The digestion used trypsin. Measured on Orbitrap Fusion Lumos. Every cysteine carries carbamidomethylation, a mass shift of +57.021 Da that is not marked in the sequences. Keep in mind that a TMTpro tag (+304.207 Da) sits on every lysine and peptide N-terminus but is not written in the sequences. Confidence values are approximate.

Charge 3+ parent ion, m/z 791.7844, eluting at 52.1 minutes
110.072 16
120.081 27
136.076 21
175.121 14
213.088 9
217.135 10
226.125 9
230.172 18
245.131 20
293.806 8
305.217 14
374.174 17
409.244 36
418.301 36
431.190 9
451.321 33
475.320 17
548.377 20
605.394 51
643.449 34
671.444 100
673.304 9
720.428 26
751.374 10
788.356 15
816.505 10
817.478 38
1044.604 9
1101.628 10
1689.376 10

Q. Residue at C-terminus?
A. Lysine, symbol K.

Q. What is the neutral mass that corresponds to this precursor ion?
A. Multiplying (m/z − 1.00728) by 3 gives a neutral mass of 2372.331 Da.

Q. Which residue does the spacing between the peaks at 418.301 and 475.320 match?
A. The interval measures 57.019 and matches glycine (G), residue mass 57.021.

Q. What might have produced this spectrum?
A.
1. LGPVPFEGLEDVPNGPK, secure, 99%

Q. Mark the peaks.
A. 451.321: y1 | 548.377: y2 | 605.394: y3 | 418.301: b1 | 475.320: b2 | 671.444: b4 | 1044.604: b7 | 1101.628: b8 | 643.449: a4 | 217.135: internal PF-CO | 245.131: internal PF | 374.174: internal PFE | 431.190: internal PFEG | 120.081: F immonium | 305.217: intact tag

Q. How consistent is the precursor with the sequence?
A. Since the calculated m/z is 791.7818, the error works out to +3.2 ppm.

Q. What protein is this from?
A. Melanoma-associated antigen E1 (Magee1, Q6PCZ4), residues 532 to 548.

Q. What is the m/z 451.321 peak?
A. m/z 451.321 = y1; the last residue (K), charge 1+.